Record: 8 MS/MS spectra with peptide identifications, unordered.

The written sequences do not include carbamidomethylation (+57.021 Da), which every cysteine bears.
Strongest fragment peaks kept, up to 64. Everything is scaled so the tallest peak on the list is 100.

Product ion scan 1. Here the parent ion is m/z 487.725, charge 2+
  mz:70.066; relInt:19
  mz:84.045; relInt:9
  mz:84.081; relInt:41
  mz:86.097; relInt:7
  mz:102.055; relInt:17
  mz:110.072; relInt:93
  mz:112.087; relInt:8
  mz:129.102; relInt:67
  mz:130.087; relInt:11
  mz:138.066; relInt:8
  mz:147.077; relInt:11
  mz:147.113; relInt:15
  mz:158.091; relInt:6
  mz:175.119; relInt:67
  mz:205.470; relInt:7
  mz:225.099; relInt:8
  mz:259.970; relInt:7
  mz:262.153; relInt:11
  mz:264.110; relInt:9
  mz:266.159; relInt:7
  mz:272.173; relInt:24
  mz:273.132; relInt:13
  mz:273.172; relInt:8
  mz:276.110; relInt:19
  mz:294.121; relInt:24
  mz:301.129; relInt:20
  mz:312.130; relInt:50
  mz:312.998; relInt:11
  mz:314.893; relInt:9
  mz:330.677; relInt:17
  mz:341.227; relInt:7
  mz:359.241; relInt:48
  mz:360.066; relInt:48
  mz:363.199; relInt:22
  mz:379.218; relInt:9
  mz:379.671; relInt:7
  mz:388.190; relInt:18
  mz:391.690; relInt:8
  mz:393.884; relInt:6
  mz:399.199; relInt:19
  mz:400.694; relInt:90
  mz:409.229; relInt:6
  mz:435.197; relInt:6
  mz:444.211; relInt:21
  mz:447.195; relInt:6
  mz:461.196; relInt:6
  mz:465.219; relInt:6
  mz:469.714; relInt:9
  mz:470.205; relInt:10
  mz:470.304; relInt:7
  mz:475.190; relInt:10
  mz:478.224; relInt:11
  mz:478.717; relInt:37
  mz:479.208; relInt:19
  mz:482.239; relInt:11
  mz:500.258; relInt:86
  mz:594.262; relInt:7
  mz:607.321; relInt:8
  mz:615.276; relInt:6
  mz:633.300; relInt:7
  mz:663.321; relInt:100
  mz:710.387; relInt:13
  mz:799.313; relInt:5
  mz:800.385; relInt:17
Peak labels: imm(H) = 110.072 | imm(R-NH3) = 112.087 | a2 = 147.077 | y1-NH3 = 158.091 | y1 = 175.119 | internal SH = 225.099 | y2 = 262.153 | internal HY-CO = 273.132 | b3-H2O = 294.121 | internal HY = 301.129 | b3 = 312.130 | y3 = 363.199 | y6-H2O^2+ = 391.690 | y6^2+ = 400.694 | y7^2+ = 444.211 | b4 = 475.190 | p-H2O^2+ = 478.717 | p-NH3^2+ = 479.208 | y4 = 500.258 | y5 = 663.321 | y6 = 800.385
Peptide call: SSHYHTSR
Chance of being right: 99%
Bonds covered: 7 of 7

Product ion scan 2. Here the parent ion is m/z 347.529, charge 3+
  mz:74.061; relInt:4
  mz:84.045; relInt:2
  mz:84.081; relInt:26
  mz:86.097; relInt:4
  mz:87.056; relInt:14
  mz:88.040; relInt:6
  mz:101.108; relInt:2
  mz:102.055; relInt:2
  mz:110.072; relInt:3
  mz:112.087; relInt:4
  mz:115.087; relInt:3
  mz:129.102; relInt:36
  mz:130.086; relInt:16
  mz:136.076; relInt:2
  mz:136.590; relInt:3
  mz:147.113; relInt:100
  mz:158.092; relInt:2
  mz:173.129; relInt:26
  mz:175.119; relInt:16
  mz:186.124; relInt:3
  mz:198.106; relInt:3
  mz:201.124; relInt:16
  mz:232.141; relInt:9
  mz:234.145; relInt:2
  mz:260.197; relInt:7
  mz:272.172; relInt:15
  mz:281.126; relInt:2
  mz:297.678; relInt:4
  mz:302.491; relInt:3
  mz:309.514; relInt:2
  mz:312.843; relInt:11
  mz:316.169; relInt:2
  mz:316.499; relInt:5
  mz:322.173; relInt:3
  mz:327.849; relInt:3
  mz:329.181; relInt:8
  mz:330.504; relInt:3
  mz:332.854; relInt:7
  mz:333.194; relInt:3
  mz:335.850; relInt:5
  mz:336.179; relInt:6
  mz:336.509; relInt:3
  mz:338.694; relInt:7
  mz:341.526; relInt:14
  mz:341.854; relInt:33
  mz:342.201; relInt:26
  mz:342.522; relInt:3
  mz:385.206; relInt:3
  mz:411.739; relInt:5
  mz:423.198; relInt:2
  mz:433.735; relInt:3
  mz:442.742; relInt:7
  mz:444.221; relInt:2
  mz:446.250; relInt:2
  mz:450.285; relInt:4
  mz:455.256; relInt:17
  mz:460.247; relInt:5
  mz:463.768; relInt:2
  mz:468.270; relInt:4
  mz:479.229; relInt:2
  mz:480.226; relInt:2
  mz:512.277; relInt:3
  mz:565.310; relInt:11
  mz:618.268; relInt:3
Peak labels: imm(T) = 74.061 | a1 = 87.056 | imm(R-NH3) = 112.087 | y2^2+ = 136.590 | y1-NH3 = 158.092 | y1 = 175.119 | y2 = 272.172 | y8^3+ = 309.514 | y6-H2O^2+ = 333.194 | p-H2O^3+ = 341.526 | p-NH3^3+ = 341.854 | y6^2+ = 342.201 | b7^2+ = 385.206 | y7-NH3^2+ = 411.739 | b8^2+ = 433.735 | y8-NH3^2+ = 455.256 | y8^2+ = 463.768 | y4-NH3 = 468.270
Peptide call: NSRPTGRPR
Chance of being right: 95%
Bonds covered: 4 of 8

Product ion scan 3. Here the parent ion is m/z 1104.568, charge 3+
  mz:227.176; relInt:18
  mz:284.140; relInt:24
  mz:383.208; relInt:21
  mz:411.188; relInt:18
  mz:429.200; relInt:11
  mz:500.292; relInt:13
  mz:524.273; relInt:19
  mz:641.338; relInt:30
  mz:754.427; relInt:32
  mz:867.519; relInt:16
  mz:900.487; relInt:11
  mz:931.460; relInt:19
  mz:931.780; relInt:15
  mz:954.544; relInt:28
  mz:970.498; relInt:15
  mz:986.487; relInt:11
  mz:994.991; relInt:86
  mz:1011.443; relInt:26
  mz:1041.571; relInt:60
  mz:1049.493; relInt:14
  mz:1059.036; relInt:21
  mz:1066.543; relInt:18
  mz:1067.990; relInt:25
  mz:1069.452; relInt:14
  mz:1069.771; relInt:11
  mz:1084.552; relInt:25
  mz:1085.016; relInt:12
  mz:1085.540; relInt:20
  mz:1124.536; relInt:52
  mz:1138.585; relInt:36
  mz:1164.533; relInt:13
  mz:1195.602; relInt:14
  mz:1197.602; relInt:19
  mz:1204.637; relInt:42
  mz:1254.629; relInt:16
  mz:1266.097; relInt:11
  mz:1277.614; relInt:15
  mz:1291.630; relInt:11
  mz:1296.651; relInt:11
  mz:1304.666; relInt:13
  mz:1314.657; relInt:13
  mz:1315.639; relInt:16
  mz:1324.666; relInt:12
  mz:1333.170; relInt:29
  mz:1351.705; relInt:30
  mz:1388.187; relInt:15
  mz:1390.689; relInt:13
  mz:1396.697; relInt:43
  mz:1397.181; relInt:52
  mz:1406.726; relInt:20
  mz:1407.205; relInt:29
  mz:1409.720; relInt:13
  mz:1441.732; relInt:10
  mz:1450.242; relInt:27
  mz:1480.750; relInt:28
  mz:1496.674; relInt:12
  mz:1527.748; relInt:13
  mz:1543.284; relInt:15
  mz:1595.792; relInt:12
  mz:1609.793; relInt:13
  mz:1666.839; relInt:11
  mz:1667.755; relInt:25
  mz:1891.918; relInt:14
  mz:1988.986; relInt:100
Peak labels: b2 = 227.176 | b4 = 500.292 | y5 = 641.338 | y6 = 754.427 | y7 = 867.519 | b8-H2O = 900.487 | y8 = 954.544 | y17-NH3^2+ = 986.487 | y17^2+ = 994.991 | y9 = 1041.571 | y18^2+ = 1059.036 | b10 = 1195.602 | y20^2+ = 1197.602 | y10 = 1204.637 | y22^2+ = 1304.666 | y23-NH3^2+ = 1324.666 | y23^2+ = 1333.170 | y11 = 1351.705 | y24^2+ = 1406.726 | y25^2+ = 1450.242 | y12 = 1480.750 | y26^2+ = 1543.284 | y13 = 1609.793 | y16 = 1891.918 | y17 = 1988.986
Peptide call: ILWSFGTLNYKPPNAEEFYSSLISEIHR
Chance of being right: 99%
Bonds covered: 18 of 27

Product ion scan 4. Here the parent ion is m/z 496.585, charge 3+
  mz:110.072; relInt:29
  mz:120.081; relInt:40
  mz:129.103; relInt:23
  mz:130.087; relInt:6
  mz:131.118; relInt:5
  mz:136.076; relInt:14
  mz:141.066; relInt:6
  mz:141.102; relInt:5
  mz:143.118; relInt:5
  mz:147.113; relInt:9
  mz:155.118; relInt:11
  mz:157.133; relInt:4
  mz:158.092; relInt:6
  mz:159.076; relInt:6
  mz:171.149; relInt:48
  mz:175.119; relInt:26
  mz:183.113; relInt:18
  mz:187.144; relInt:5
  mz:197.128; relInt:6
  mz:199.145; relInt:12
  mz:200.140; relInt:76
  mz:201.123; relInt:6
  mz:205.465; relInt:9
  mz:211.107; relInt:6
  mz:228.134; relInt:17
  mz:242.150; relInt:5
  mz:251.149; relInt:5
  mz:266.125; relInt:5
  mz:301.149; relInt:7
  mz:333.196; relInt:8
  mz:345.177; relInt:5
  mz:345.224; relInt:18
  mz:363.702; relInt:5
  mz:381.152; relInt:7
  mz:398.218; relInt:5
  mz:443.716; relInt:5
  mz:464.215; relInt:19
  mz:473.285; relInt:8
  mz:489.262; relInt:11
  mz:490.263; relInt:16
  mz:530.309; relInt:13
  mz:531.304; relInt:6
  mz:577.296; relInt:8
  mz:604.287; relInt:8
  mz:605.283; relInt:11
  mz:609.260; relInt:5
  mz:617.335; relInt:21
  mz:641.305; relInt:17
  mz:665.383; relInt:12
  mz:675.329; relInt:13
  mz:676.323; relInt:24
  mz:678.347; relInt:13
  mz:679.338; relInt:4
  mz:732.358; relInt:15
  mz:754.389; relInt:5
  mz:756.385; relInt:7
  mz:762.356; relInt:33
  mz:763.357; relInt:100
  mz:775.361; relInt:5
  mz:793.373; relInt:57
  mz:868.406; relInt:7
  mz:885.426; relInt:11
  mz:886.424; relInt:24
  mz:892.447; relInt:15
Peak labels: imm(H) = 110.072 | y1-H2O = 129.103 | y1-NH3 = 130.087 | y1 = 147.113 | b2 = 242.150 | b6 = 732.358 | y6 = 756.385 | y7-NH3 = 868.406 | y7 = 885.426
Peptide call: LQM[+15.9949]TIENMNHLK
Chance of being right: 90%
Bonds covered: 4 of 11

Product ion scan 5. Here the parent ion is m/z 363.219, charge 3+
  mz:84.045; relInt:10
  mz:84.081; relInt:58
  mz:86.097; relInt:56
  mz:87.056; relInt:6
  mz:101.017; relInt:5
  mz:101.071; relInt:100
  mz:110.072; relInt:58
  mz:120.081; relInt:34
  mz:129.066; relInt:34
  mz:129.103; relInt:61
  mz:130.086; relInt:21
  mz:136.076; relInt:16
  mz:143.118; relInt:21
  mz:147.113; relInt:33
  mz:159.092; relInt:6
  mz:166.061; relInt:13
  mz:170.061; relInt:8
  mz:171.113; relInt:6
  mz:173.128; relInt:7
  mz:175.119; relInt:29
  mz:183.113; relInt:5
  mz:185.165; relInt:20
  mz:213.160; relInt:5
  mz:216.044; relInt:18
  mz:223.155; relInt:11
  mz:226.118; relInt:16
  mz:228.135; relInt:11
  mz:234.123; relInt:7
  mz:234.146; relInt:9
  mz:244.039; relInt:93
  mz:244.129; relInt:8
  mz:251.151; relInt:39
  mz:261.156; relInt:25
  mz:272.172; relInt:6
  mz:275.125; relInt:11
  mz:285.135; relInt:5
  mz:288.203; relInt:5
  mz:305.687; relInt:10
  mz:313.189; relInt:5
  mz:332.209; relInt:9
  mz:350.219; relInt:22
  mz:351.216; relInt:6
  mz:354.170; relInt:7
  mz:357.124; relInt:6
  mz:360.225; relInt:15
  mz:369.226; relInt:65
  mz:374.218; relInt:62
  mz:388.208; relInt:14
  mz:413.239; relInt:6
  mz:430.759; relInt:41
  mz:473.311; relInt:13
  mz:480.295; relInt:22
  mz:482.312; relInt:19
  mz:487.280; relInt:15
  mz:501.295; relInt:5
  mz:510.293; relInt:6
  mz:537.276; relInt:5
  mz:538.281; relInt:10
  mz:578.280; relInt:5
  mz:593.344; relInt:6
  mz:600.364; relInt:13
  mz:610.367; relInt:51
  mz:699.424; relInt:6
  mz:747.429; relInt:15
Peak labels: imm(K-NH3) = 84.081 | imm(L/I) = 86.097 | imm(N) = 87.056 | a2 = 101.071 | imm(H) = 110.072 | b2 = 129.066 | y1-H2O = 129.103 | y1-NH3 = 130.086 | internal AV-CO = 143.118 | y1 = 147.113 | internal AV = 171.113 | internal VL-CO = 185.165 | internal VL = 213.160 | internal LH-CO = 223.155 | b3 = 228.135 | y2-NH3 = 244.129 | internal LH = 251.151 | y2 = 261.156 | internal HH = 275.125 | y5^2+ = 305.687 | internal VLH = 350.219 | y3 = 360.225 | y6^2+ = 374.218 | internal LHH = 388.208 | y7^2+ = 430.759 | y4 = 473.311 | y8^2+ = 480.295 | internal VLHH = 487.280 | internal LHHL = 501.295 | y5-NH3 = 593.344 | y5 = 610.367 | y6 = 747.429
Peptide call: GAVLHHLVNK
Chance of being right: 99%
Bonds covered: 8 of 9

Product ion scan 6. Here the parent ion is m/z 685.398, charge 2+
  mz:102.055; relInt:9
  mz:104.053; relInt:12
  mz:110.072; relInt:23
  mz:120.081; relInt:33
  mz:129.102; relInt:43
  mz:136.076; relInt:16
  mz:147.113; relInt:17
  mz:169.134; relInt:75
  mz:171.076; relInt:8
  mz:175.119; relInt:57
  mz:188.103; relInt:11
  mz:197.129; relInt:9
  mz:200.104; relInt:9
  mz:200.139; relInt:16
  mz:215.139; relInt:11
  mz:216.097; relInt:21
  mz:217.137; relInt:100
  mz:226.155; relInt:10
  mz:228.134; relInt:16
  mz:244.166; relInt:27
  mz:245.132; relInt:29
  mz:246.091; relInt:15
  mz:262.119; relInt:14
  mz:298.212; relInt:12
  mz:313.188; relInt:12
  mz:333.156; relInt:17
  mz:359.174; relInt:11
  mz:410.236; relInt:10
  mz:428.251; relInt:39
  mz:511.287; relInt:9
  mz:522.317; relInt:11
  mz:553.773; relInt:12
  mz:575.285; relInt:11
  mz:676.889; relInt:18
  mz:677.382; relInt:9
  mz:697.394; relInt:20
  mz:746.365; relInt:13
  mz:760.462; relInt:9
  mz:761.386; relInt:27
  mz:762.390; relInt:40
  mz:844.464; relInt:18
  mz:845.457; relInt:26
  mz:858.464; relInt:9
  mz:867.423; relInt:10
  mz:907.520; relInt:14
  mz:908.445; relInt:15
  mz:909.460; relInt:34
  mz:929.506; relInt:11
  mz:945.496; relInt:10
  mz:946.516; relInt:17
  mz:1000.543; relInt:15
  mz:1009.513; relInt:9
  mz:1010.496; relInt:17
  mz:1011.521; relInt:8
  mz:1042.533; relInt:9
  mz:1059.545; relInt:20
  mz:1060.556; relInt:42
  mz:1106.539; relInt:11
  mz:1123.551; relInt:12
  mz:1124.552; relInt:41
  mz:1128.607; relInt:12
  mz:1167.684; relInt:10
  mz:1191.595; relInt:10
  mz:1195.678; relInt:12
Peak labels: imm(E) = 102.055 | y1 = 175.119 | p-NH3^2+ = 676.889 | y7 = 858.464 | y8 = 929.506 | y9 = 1000.543 | y10 = 1128.607 | b11 = 1195.678
Peptide call: KLQAALEQALER
Chance of being right: 90%
Bonds covered: 5 of 11

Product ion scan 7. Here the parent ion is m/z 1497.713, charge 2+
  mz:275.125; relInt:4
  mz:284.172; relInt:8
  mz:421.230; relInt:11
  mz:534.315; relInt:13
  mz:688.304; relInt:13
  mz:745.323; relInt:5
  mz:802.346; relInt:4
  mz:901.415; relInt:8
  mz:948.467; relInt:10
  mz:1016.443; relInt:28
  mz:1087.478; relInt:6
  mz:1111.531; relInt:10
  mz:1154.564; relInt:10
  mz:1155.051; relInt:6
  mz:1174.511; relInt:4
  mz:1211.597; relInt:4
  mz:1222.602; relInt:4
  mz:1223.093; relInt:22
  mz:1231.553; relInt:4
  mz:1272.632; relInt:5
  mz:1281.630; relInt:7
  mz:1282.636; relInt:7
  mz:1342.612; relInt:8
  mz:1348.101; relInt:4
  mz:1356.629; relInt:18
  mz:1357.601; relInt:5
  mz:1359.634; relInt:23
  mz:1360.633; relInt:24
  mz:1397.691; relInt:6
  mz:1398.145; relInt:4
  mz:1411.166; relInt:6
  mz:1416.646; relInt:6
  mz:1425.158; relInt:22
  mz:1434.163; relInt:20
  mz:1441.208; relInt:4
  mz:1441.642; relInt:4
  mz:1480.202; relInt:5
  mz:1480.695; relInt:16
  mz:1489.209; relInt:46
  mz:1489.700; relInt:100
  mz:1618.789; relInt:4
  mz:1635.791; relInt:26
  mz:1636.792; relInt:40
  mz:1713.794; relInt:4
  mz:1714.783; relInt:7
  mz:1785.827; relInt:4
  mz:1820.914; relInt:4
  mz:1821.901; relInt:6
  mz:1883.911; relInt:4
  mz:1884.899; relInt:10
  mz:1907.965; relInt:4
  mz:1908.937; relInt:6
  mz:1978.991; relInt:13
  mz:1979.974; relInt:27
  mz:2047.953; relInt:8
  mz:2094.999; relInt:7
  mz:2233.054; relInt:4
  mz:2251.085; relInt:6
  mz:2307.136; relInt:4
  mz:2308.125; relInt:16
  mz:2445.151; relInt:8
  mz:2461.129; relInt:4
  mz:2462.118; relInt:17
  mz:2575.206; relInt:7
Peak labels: y2 = 284.172 | y3 = 421.230 | y4 = 534.315 | b6 = 688.304 | b7 = 745.323 | b8 = 802.346 | b9 = 901.415 | y8 = 948.467 | b10 = 1016.443 | b11 = 1087.478 | y9 = 1111.531 | b12 = 1174.511 | y23^2+ = 1222.602 | b13 = 1231.553 | y11 = 1281.630 | y11 isotope = 1282.636 | b14-NH3 = 1342.612 | b14 = 1359.634 | b14 isotope = 1360.633 | p-NH3^2+ = 1489.209 | p-NH3^2+ isotope = 1489.700 | y14-NH3 = 1618.789 | y14 = 1635.791 | y14 isotope = 1636.792 | b17 = 1713.794 | y16 = 1820.914 | b19 = 1883.911 | y17 = 1907.965 | y18 = 1978.991 | y21-NH3 = 2233.054 | y22 = 2307.136 | b24 = 2461.129
Peptide call: NSSYVHGGVDASGKPQEAVYGQNDIHHK
Chance of being right: 99%
Bonds covered: 16 of 27

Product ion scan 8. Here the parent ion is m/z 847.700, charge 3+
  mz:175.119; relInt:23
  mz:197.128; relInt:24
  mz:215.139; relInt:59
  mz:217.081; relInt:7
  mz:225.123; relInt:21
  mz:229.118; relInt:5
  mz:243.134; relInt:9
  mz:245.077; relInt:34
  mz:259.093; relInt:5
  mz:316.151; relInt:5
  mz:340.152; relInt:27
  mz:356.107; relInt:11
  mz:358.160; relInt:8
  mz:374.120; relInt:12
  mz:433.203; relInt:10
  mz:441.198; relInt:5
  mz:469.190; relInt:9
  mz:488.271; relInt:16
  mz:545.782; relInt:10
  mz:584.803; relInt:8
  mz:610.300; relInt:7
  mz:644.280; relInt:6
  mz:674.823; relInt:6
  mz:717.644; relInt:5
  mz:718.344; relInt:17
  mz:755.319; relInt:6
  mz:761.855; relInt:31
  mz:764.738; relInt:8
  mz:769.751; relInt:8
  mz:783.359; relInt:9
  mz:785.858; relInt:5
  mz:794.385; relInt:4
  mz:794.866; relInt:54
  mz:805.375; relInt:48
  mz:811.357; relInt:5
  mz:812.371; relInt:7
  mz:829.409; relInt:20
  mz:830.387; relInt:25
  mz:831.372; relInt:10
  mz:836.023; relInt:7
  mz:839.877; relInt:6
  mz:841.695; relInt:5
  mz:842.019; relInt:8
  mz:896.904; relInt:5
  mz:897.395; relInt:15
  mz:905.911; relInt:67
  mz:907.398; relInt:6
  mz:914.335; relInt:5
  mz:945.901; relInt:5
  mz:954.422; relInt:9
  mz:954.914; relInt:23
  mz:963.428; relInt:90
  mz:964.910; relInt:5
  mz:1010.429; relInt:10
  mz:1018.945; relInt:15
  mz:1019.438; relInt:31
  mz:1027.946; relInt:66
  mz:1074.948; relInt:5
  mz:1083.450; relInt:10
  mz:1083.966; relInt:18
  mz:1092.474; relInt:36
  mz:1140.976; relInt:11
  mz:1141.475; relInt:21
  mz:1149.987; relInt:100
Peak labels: y1 = 175.119 | a2 = 215.139 | internal SE = 217.081 | b2-H2O = 225.123 | internal LD = 229.118 | b2 = 243.134 | internal DE = 245.077 | internal EE = 259.093 | b3-H2O = 340.152 | internal DEE-H2O = 356.107 | b3 = 358.160 | internal DEE = 374.120 | b4-H2O = 469.190 | y8^2+ = 488.271 | y9^2+ = 545.782 | y10^2+ = 610.300 | y11^2+ = 674.823 | y12^2+ = 718.344 | y13^2+ = 761.855 | y14^2+ = 805.375 | y15-H2O^2+ = 839.877 | p-H2O^3+ = 841.695 | p-NH3^3+ = 842.019 | y16-H2O^2+ = 896.904 | y16-NH3^2+ = 897.395 | y16^2+ = 905.911 | b8-H2O = 914.335 | y17-H2O^2+ = 954.422 | y17-NH3^2+ = 954.914 | y17^2+ = 963.428 | y18-H2O^2+ = 1018.945 | y18-NH3^2+ = 1019.438 | y18^2+ = 1027.946 | y19-H2O^2+ = 1083.450 | y19-NH3^2+ = 1083.966 | y19^2+ = 1092.474 | y20-H2O^2+ = 1140.976 | y20-NH3^2+ = 1141.475 | y20^2+ = 1149.987
Peptide call: ELDEEDNSSSSEEDRESTAQKR
Chance of being right: 99%
Bonds covered: 13 of 21

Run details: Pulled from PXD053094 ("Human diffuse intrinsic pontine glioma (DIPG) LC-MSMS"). The biological material was derived from Homo sapiens. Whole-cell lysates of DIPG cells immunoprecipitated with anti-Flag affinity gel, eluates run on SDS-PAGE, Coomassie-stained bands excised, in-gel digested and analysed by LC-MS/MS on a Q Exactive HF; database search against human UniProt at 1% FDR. Peptides were produced with trypsin as the protease. Fragment spectra were generated by HCD and measured on Q Exactive HF.